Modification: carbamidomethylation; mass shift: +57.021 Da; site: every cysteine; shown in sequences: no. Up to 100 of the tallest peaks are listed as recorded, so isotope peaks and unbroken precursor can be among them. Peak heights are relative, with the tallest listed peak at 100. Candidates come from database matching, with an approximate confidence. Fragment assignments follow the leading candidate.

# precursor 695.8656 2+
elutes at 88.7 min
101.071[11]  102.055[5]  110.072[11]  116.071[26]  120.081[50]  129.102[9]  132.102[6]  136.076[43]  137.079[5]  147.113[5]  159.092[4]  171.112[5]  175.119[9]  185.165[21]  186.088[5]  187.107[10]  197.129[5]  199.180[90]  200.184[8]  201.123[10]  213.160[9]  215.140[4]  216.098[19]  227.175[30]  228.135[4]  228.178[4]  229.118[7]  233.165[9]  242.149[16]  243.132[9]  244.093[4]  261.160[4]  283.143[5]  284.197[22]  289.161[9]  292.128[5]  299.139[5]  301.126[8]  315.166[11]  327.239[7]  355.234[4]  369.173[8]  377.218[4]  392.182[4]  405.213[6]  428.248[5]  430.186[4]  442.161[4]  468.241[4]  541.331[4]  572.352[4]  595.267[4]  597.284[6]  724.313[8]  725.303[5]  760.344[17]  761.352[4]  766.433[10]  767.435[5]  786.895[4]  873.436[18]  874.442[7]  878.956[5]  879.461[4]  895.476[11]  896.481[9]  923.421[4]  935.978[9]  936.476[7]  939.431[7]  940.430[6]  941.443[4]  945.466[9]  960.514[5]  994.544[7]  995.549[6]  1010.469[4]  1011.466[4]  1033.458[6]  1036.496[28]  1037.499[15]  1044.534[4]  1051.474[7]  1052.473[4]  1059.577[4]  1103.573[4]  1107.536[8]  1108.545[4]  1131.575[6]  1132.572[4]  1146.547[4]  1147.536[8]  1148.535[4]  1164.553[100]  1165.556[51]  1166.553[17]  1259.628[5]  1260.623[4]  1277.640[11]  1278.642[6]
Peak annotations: y1 (132.102); y5 (597.284); y6 (760.344); y7 (873.436); y8 (1036.496); y9 (1107.536); y10 (1164.553); y11 (1277.640); b2 (227.175); b3 (284.197); b4 (355.234); b8 (945.466); b9 (1044.534); b10 (1131.575); b11 (1259.628); y2-H2O (242.149); y2-NH3 (243.132); y4-H2O (428.248); y10-H2O (1146.547); y10-NH3 (1147.536); a2 (199.180); a4 (327.239); a10 (1103.573); int. LG (171.112); int. VS (187.107); int. SQ (216.098); int. GAY (292.128); int. VSQ (315.166); int. LGAY (405.213); immonium Q (101.071); immonium Y (136.076); immonium Y M+1 (137.079); a2 M+1 (200.184); b2 M+1 (228.178); y6 M+1 (761.352); y7 M+1 (874.442); y8 M+1 (1037.499); y9 M+1 (1108.545); b10 M+1 (1132.572); y10-NH3 M+1 (1148.535); y10 M+1 (1165.556); y10 M+2 (1166.553); b11 M+1 (1260.623); y11 M+1 (1278.642)
Candidates:
1. LLGAYLYEVSQI plus a sodium ion in place of a proton (+21.982 Da), site not determined, probability 90%
From protein: Peptidase M20 dimerisation domain-containing protein (A0A7M7HCK2)
Location: 466-477
Protein's organism: Nasonia vitripennis
Precursor neutral mass: 1389.717 Da

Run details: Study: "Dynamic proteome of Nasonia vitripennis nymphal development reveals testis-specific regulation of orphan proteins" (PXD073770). Source species: Nasonia vitripennis. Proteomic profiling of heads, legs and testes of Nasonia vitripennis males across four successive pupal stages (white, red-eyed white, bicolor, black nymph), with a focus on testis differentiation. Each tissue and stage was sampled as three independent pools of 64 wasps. Proteins were subjected to digestion with trypsin. MS used: Q Exactive HF.